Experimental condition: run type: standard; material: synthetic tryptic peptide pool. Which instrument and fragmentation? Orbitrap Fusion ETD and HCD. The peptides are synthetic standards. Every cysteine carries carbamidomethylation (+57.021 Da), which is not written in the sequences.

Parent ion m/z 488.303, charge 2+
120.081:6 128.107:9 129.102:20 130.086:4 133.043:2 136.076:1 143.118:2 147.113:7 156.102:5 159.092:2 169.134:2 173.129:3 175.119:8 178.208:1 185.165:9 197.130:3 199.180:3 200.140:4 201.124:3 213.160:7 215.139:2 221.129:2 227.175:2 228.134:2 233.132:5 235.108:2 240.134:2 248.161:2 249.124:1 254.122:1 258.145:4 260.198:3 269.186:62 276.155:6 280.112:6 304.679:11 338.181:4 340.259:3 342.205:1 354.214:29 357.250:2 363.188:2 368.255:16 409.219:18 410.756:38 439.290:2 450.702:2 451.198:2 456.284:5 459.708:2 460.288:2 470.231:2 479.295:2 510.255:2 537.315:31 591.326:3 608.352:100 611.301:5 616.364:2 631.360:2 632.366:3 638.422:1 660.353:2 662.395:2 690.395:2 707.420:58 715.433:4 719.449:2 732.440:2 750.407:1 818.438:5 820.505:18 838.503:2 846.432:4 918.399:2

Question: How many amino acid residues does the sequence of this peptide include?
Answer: It contains 8 residues.

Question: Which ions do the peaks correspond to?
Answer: 608.35 y5; 269.19 b2; 707.42 y6; 410.76 y7++; 537.32 y4; 354.21 y6++; 409.22 y3; 820.51 y7; 368.26 b3; 304.68 y5++; 128.11 a1; 185.17 internal-LV-CO; 175.12 y1; 213.16 internal-LV; 156.10 b1; 338.18 y2; 200.14 internal-AK; 591.33 y5-NH3; 340.26 a3; 479.30 precursor-H2O++; 690.40 y6-NH3; 439.29 b4; 235.11 internal-AY; 638.42 b6; 136.08 immonium Y

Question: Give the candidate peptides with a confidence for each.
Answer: [Acetyl]-LLVAKAYR (confidence 0.85)

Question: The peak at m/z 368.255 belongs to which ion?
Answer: That peak, m/z 368.255, is b3: the first 3 residues (LLV), charge 1+.

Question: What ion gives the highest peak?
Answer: The m/z 608.352 peak is y5, meaning the last 5 residues (AKAYR), charge 1+.

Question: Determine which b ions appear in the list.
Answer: b1, b2, b3, b4 and b6.